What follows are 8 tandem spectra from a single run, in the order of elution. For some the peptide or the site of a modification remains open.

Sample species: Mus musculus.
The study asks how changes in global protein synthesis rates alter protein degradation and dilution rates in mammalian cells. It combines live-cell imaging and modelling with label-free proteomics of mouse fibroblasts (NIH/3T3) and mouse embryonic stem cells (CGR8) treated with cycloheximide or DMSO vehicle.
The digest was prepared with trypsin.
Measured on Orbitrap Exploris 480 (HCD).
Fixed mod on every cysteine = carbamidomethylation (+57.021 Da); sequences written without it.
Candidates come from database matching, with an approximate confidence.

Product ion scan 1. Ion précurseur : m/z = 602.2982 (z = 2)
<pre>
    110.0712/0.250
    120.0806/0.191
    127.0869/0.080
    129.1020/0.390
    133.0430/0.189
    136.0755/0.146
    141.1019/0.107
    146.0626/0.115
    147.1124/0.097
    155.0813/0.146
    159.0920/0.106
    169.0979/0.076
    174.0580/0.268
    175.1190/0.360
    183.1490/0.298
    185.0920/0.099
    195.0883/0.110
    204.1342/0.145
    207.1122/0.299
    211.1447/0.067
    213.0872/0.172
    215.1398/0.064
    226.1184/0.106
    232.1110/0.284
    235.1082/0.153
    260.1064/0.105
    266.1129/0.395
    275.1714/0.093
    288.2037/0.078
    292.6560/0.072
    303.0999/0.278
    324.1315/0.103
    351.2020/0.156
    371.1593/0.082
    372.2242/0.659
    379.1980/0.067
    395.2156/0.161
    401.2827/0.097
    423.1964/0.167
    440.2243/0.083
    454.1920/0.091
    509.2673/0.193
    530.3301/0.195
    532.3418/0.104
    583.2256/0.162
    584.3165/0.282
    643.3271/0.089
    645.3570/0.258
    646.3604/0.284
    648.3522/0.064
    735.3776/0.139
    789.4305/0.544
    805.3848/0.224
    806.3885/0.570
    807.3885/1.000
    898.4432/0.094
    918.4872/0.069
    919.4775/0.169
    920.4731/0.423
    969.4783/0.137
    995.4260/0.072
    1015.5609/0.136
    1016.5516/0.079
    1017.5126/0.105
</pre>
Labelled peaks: 120.0806 immonium F | 133.0430 immonium C(cam) | 136.0755 immonium Y | 175.1190 y1+ | 207.1122 a2+ | 235.1082 b2+ | 288.2037 y2+ | 401.2827 y3+ | 648.3522 y5+ | 735.3776 y6+ | 898.4432 y7+ | 969.4783 y8+
Candidate peptides: {"SFAYSSCLIR": 0.90}
Elemental formula: C53H82N14O16S
Intensity explained: 16%
Bond coverage: 7 of 9
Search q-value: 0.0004
Organism: Mus musculus
Precursor neutral mass: 1202.582 Da

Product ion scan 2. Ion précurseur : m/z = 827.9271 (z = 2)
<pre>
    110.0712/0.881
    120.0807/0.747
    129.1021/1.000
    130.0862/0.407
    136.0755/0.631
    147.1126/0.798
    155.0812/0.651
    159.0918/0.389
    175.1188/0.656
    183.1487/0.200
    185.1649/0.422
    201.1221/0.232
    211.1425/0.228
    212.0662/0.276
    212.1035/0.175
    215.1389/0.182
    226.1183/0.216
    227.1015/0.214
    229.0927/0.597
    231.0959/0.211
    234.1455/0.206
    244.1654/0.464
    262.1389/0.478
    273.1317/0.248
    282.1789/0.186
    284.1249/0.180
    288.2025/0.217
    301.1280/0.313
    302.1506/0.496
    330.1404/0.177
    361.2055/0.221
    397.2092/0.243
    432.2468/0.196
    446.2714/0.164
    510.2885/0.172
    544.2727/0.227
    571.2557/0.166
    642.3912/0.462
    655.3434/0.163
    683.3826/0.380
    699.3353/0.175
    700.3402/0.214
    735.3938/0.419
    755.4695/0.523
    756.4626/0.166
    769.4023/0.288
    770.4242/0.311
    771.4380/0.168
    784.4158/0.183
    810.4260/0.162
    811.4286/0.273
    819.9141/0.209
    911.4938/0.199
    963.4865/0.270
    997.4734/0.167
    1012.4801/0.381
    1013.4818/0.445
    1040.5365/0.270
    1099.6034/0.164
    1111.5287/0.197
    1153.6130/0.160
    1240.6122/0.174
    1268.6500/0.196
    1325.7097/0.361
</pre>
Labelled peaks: 129.1021 y1-H2O+ | 130.0862 y1-NH3+ | 147.1126 y1+ | 212.0662 b2-NH3+ | 229.0927 b2+ | 330.1404 b3+ | 755.4695 y7+ | 1325.7097 y12+
Candidate peptides: {"NNTPECLAPADLLVK": 0.90}
Elemental formula: C71H119N19O24S
Intensity explained: 20%
Bond coverage: 4 of 14
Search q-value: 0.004
Organism: Mus musculus
Precursor neutral mass: 1653.840 Da

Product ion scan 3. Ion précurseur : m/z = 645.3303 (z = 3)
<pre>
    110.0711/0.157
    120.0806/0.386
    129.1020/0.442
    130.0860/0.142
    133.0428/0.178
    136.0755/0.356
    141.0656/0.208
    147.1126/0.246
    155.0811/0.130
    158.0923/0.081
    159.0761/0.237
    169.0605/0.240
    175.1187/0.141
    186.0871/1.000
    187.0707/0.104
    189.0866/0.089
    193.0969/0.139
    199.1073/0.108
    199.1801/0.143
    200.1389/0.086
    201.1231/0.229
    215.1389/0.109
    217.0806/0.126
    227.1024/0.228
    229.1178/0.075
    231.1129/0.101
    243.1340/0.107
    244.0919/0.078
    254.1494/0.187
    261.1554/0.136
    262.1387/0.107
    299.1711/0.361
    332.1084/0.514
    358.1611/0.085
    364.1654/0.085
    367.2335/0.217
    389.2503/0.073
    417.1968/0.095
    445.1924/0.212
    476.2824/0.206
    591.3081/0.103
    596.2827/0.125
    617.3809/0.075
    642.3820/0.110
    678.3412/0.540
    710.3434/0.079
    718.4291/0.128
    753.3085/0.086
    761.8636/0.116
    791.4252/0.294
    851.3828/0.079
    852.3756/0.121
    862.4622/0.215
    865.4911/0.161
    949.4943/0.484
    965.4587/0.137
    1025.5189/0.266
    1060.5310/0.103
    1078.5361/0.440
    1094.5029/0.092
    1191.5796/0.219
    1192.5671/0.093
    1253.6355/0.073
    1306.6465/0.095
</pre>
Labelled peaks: 129.1020 y1-H2O+ | 130.0860 y1-NH3+ | 141.0656 int SA-H2O | 147.1126 y1+ | 158.0923 a2+ | 159.0761 int SA | 169.0605 b2-NH3+ | 186.0871 b2+ | 189.0866 int SE-CO | 201.1231 int IS | 215.1389 int IE-CO | 217.0806 int SE | 229.1178 int DI | 243.1340 int IE | 261.1554 y3+ | 299.1711 b3+ | 332.1084 int SED | 358.1611 int EDI | 389.2503 y4+ | 445.1924 int ISED | 476.2824 y5+ | 591.3081 y6+ | 678.3412 y7+ | 761.8636 y15++ | 791.4252 y8+ | 862.4622 y9+ | 949.4943 y10+ | 1060.5310 y11-H2O+ | 1078.5361 y11+ | 1306.6465 y13+
Candidate peptides: {"ANLISEDIESAISDSKGGK": 0.99}
Elemental formula: C80H136N22O33
Intensity explained: 60%
Bond coverage: 14 of 18
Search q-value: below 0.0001
Organism: Mus musculus
Precursor neutral mass: 1932.969 Da
Another precursor seems to contribute: DAGYEFDICFTSVQKR (3+, m/z 645.97): 175.1187 y1+ | 187.0707 b2+ | 244.0919 b3+ | 865.4911 y7+ | 1025.5189 y8+ | 1253.6355 y10+

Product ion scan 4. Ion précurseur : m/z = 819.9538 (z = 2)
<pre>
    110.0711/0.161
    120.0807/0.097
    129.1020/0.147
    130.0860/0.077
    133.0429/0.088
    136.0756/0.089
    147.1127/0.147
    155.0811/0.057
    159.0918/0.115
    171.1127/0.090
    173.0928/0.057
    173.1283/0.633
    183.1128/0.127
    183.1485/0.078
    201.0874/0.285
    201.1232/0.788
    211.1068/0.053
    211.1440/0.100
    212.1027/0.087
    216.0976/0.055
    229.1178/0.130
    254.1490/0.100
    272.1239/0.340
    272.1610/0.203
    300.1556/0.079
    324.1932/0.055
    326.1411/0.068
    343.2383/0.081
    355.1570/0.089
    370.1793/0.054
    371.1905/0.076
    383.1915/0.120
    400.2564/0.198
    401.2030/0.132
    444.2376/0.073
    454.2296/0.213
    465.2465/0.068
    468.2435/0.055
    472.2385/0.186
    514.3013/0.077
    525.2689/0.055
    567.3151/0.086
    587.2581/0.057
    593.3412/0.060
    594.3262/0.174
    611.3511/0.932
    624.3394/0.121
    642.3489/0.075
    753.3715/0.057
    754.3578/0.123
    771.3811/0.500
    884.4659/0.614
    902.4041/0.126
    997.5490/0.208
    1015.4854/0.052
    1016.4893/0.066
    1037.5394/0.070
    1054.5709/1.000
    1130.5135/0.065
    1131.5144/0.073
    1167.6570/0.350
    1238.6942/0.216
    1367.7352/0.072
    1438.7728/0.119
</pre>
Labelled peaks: 129.1020 y1-H2O+ | 130.0860 y1-NH3+ | 133.0429 immonium C(cam) | 147.1127 y1+ | 155.0811 int GP | 171.1127 int VA | 173.0928 int AE-CO | 173.1283 a2+ | 183.1128 b2-H2O+ | 201.0874 int AE | 201.1232 b2+ | 212.1027 int PN | 254.1490 b3-H2O+ | 272.1239 int AEA | 272.1610 b3+ | 300.1556 int VAE | 371.1905 int VAEA | 383.1915 b4-H2O+ | 400.2564 y4+ | 401.2030 b4+ | 454.2296 b5-H2O+ | 465.2465 int PNGPV | 472.2385 b5+ | 514.3013 y5+ | 567.3151 b6-H2O+ | 594.3262 y6-NH3+ | 611.3511 y6+ | 624.3394 b7-H2O+ | 642.3489 b7+ | 754.3578 y7-NH3+ | 771.3811 y7+ | 884.4659 y8+ | 997.5490 y9+ | 1037.5394 y10-NH3+ | 1054.5709 y10+ | 1167.6570 y11+ | 1238.6942 y12+ | 1367.7352 y13+ | 1438.7728 y14+
Candidate peptides: {"TVAEALGILCPNGPVK": 0.90}
Elemental formula: C72H123N19O22S
Intensity explained: 82%
Bond coverage: 12 of 15
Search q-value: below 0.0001
Precursor neutral mass: 1637.893 Da
Another precursor seems to contribute: EVLGSSLPNNWQDISLDDGHMK (3+, m/z 819.05): 229.1178 b2+ | 587.2581 y5+ | 902.4041 y8+ | 1015.4854 y9+ | 1130.5135 y10+

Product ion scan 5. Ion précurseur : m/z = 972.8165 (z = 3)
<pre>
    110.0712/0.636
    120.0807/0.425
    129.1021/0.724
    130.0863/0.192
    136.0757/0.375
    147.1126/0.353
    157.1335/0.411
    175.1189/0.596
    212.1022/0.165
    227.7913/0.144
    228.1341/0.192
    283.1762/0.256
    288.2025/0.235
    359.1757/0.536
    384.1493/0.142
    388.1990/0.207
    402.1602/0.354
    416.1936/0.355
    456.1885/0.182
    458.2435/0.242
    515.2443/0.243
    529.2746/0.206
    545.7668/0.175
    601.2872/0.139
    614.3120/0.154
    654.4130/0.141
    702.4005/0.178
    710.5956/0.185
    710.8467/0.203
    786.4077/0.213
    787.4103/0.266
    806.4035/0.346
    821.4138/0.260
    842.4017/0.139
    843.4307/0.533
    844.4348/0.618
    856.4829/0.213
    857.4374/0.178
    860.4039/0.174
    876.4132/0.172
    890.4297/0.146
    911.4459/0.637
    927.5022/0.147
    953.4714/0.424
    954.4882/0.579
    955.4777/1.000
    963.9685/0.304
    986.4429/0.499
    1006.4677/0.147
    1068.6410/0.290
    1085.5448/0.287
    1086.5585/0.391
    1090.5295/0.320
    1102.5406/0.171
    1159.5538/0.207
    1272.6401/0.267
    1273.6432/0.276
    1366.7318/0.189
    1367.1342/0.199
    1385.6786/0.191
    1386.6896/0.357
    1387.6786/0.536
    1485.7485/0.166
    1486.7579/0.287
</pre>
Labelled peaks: 110.0712 immonium H | 120.0807 immonium F | 129.1021 y1-H2O+ | 130.0863 y1-NH3+ | 147.1126 y1+ | 157.1335 a2+ | 212.1022 int PGG | 416.1936 int PGGGF | 529.2746 y5-H2O+ | 545.7668 y10++ | 601.2872 y11-NH3++ | 787.4103 y14++ | 806.4035 y8+ | 911.4459 y25+++ | 953.4714 y9+ | 1090.5295 y10+ | 1102.5406 y19++ | 1385.6786 b26++
Candidate peptides: {"ALPGGGFIEEEKDELLQHFSATNQASK": 0.60}
Precursor neutral mass: 2915.428 Da
Another precursor seems to contribute: VMQVVNWLEGPGSEQLR (2+, m/z 971.50): 175.1189 y1+ | 288.2025 y2+ | 359.1757 b3+ | 458.2435 b4+ | 786.4077 y7+ | 843.4307 y8+ | 857.4374 b7+

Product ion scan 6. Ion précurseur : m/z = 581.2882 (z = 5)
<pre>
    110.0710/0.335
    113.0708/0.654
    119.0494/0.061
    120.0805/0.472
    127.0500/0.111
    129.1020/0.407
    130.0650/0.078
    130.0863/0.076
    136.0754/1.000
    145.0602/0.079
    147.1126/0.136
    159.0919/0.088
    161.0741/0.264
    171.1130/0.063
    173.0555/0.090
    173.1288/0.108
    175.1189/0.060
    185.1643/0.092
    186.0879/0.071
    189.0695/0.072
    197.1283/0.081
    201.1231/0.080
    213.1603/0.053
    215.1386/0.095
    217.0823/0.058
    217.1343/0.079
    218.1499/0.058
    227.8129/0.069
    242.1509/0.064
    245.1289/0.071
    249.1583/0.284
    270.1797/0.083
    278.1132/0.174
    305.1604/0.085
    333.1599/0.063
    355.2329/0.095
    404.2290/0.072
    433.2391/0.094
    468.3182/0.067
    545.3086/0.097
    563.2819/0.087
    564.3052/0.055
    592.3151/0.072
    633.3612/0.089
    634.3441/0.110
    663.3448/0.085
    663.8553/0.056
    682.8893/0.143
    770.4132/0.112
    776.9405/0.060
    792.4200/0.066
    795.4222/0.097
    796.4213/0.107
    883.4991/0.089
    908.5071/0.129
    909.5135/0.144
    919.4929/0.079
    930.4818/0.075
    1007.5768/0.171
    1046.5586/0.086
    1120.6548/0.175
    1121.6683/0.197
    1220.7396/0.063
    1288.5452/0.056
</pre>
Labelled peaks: 110.0710 immonium H | 120.0805 immonium F | 129.1020 y1-H2O+ | 130.0863 y1-NH3+ | 136.0754 immonium Y | 147.1126 y1+ | 159.0919 immonium W | 201.1231 y2-NH3+ | 218.1499 y2+ | 242.1509 int VAA | 249.1583 a2+ | 433.2391 y4+ | 592.3151 y10++ | 633.3612 y6+ | 663.3448 y12++ | 770.4132 y7+ | 883.4991 y8+ | 1046.5586 y9+
Candidate peptides: {"LYGDESELHFWTVAAHYLHSLSQAK": 0.90}
Elemental formula: C134H192N34O39
Intensity explained: 42%
Bond coverage: 9 of 24
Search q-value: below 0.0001
Organism: Mus musculus
Precursor neutral mass: 2901.405 Da
Another precursor seems to contribute: GMGGAFVLVLYDEIKK (3+, m/z 580.65): 189.0695 b2+ | 795.4222 y6+ | 908.5071 y7+ | 1007.5768 y8+ | 1120.6548 y9+

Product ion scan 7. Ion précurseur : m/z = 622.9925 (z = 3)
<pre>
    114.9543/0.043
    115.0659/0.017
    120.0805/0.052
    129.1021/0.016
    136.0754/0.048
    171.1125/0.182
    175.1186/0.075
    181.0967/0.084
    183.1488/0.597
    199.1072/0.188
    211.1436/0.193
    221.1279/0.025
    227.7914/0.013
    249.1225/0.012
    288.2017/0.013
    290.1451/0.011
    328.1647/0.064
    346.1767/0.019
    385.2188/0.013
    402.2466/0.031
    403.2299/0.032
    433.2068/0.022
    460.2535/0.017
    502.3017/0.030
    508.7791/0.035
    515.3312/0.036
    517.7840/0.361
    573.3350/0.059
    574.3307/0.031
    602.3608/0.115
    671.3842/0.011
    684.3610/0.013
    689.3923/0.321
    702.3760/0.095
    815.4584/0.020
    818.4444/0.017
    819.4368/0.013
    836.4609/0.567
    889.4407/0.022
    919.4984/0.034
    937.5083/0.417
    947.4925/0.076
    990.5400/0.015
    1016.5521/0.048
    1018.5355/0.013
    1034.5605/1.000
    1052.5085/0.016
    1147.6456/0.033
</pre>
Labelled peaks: 120.0805 immonium F | 136.0754 immonium Y | 175.1186 y1+ | 290.1451 y2+ | 385.2188 y3-H2O+ | 403.2299 y3+ | 502.3017 y4+ | 573.3350 y5+ | 684.3610 y6-H2O+ | 702.3760 y6+ | 815.4584 y7+ | 889.4407 b8+ | 1052.5085 b9+
Candidate peptides: {"LKDFNVGDYIEAVLDR": 0.90}
Elemental formula: C84H131N21O27
Intensity explained: 9%
Bond coverage: 8 of 15
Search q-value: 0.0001
Organism: Mus musculus
Precursor neutral mass: 1865.956 Da

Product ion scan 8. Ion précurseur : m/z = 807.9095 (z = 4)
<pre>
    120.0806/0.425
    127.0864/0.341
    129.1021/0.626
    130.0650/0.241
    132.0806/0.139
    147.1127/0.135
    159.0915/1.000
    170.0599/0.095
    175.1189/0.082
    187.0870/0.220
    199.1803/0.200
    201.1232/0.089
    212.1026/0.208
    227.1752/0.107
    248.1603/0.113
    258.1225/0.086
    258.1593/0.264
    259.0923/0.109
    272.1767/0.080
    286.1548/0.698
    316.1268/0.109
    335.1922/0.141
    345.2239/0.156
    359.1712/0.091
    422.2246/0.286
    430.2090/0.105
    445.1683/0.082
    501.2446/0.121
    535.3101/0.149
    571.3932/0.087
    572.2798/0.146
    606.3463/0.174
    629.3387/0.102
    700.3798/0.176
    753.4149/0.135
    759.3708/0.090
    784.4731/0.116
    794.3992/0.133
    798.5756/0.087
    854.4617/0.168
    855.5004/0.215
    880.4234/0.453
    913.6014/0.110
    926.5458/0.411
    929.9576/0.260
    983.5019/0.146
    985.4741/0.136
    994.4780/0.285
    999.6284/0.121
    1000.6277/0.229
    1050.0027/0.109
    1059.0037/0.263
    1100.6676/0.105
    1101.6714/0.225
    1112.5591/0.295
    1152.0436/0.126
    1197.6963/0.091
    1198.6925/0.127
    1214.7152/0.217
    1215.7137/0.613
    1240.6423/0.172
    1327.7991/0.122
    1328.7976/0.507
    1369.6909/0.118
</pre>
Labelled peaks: 120.0806 immonium F | 129.1021 y1-H2O+ | 147.1127 y1+ | 199.1803 a2+ | 201.1232 int LS | 212.1026 int PN | 227.1752 b2+ | 248.1603 y2+ | 258.1225 int AW | 259.0923 int EE | 316.1268 int WE | 335.1922 y3+ | 359.1712 int PNF | 422.2246 y4+ | 430.2090 int PNFA | 445.1683 int WEE | 501.2446 int PNFAA | 535.3101 y5+ | 572.2798 int PNFAAA | 606.3463 y6+ | 753.4149 y7+ | 784.4731 b7+ | 794.3992 y14++ | 854.4617 y8+ | 880.4234 y16++ | 926.5458 b9+ | 929.9576 y17++ | 983.5019 y9+ | 985.4741 y18-H2O++ | 994.4780 y18++ | 1050.0027 y19-H2O++ | 1059.0037 y19++ | 1152.0436 y20++ | 1240.6423 y11+ | 1369.6909 y12+
Candidate peptides: {"ILKPNFAAAWEEVGDAFEKEETFALSSTK": 0.99}
Elemental formula: C148H222N34O47
Intensity explained: 49%
Bond coverage: 19 of 28
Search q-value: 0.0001
Organism: Mus musculus
Precursor neutral mass: 3227.609 Da
Another precursor seems to contribute: VWINTSDIILIGLR (2+, m/z 806.97): 175.1189 y1+ | 286.1548 b2+ | 345.2239 y3+ | 571.3932 y5+ | 1100.6676 y10+ | 1214.7152 y11+ | 1327.7991 y12+